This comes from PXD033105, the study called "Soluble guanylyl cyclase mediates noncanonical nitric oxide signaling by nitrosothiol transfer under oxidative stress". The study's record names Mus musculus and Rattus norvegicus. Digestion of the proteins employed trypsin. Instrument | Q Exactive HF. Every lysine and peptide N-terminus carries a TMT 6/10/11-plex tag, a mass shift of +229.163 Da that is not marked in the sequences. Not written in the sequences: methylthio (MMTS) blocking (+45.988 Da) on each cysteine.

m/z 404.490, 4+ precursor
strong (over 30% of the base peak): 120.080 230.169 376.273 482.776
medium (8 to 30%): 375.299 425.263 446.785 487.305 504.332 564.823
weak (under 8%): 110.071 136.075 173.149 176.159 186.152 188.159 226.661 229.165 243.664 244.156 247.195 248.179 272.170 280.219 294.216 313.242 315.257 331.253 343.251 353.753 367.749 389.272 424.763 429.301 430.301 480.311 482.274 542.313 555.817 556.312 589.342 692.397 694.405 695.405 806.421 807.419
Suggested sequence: KFDDFQK
Estimated confidence: confident, 99%
Other candidates: -
Modified residues: only the fixed ones; Formula: C67[13C]12H122N13[15N]3O19; Matched intensity: 74%; Bond coverage: 6 of 6; Measured neutral mass: 1613.931 Da; Order not fixed by the main ion series: none
Peaks accounted for: 120.080: Imm-F, 230.169: tag ion, 244.156: y2-NH3++, 294.216: b1++, 367.749: b2++, 376.273: y1, 425.263: b3++, 482.776: b4++, 487.305: y2-NH3, 504.332: y2, 556.312: b5++